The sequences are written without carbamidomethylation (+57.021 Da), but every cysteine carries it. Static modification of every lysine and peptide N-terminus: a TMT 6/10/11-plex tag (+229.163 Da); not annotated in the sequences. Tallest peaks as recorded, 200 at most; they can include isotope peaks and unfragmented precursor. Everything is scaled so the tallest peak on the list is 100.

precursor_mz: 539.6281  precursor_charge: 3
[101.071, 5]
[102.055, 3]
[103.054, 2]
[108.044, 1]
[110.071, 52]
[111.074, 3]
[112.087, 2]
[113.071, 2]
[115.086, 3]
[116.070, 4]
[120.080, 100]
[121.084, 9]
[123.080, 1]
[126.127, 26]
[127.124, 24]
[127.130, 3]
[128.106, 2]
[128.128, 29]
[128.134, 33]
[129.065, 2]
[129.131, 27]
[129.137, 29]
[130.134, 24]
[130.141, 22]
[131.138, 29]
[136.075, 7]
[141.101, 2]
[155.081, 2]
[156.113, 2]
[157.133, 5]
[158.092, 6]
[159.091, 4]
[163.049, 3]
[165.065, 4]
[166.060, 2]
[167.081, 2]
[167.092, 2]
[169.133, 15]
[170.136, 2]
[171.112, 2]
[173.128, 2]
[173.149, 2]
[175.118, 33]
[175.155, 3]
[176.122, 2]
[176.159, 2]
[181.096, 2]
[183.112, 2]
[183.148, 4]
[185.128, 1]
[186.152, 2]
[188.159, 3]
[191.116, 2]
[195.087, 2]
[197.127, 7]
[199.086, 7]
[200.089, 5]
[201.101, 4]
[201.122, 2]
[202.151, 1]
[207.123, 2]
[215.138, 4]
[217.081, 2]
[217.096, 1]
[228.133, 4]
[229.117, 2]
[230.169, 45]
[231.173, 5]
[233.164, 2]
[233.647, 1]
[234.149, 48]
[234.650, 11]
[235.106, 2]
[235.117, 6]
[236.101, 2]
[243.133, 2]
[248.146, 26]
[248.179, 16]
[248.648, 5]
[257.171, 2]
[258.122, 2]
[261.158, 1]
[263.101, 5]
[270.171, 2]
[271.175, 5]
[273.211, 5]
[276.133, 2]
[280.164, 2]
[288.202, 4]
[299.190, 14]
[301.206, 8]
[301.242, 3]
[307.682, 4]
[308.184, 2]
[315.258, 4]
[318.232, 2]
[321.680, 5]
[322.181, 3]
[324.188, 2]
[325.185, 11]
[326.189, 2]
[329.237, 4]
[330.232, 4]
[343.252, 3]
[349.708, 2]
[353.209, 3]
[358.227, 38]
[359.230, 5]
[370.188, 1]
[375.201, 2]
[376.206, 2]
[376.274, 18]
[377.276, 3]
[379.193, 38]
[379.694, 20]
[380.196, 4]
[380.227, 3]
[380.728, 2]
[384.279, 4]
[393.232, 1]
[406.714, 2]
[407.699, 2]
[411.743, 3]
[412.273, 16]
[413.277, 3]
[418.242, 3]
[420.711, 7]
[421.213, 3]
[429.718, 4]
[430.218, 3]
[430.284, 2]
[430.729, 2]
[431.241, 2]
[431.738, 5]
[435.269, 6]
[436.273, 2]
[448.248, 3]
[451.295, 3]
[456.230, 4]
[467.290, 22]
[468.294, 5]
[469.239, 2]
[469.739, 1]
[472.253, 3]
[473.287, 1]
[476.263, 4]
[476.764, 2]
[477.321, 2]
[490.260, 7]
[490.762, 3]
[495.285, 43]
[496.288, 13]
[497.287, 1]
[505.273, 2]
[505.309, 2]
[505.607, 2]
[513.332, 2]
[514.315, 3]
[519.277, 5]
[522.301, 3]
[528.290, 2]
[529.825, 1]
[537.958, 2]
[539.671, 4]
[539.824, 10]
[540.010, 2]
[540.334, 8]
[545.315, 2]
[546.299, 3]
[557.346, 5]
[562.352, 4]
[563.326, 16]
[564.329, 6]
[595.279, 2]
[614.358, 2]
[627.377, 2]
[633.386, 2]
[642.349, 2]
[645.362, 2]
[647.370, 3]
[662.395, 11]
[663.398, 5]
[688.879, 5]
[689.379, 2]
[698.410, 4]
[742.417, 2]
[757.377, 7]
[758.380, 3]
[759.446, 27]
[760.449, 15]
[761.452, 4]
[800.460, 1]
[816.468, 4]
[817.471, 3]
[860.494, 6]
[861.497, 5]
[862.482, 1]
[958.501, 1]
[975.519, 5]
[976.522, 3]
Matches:
* AGHFDTPVQFLR 99%
Chemical formula: C72[13C]4H114N19[15N]O19
Bond coverage: 11 of 11
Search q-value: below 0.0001
Protein's organism: Mus musculus
Explained peaks:
immonium Q: 101.071
immonium H: 110.071
immonium H iso1: 111.074
immonium R-NH3: 112.087
immonium F: 120.080
immonium F iso1: 121.084
reporter ion: 126.127
reporter ion: 127.124
reporter ion: 127.130
reporter ion: 128.128
reporter ion: 128.134
reporter ion: 129.131
reporter ion: 129.137
reporter ion: 130.134
reporter ion: 130.141
reporter ion: 131.138
y(1)-NH3: 158.092
int(GH-CO): 167.092
int(PV-CO): 169.133
int(PV-CO) iso1: 170.136
y(1): 175.118
y(1) iso1: 176.122
int(GH): 195.087
int(PV): 197.127
int(DT): 217.081
int(VQ): 228.133
tag ion: 230.169
tag ion iso1: 231.173
int(FL-CO): 233.164
int(FD-CO): 235.106
b(3)²⁺: 248.146
b(3)²⁺ iso1: 248.648
int(FL): 261.158
int(FD): 263.101
y(2)-NH3: 271.175
a(1): 273.211
int(QF): 276.133
y(2): 288.202
b(1): 301.206
b(4)²⁺: 321.680
b(4)²⁺ iso1: 322.181
int(PVQ): 325.185
int(PVQ) iso1: 326.189
a(2): 330.232
b(2): 358.227
b(2) iso1: 359.230
b(5)-H2O²⁺: 370.188
int(VQF): 375.201
b(5)²⁺: 379.193
b(5)²⁺ iso1: 379.694
b(5)²⁺ iso2: 380.196
y(6)²⁺: 380.227
y(6)²⁺ iso1: 380.728
y(3)-NH3: 418.242
b(6)-H2O²⁺: 420.711
b(6)-H2O²⁺ iso1: 421.213
b(6)²⁺: 429.718
b(6)²⁺ iso1: 430.218
y(3): 435.269
y(3) iso1: 436.273
a(3): 467.290
a(3) iso1: 468.294
b(7)-H2O²⁺: 469.239
b(7)-H2O²⁺ iso1: 469.739
int(PVQF): 472.253
b(3): 495.285
b(3) iso1: 496.288
b(3) iso2: 497.287
y(4)-H2O: 545.315
y(4)-NH3: 546.299
y(4): 563.326
y(4) iso1: 564.329
a(4): 614.358
b(4): 642.349
y(5)-NH3: 645.362
y(5): 662.395
y(5) iso1: 663.398
y(6)-NH3: 742.417
b(5): 757.377
b(5) iso1: 758.380
y(6): 759.446
y(6) iso1: 760.449
y(6) iso2: 761.452
y(7): 860.494
y(7) iso1: 861.497
y(8)-NH3: 958.501
y(8): 975.519
y(8) iso1: 976.522

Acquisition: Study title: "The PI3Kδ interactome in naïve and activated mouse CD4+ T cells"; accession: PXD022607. The sample is from Mus musculus. Recorded for this sample: material: CD4+ T cell blasts; extract: streptavidin affinity purification; mixed: p110δ-AviTag vs control pull-down, unstimulated vs TCR-stimulated. Peptides were produced with trypsin as the protease. Spectra were recorded on Q Exactive Plus using HCD fragmentation.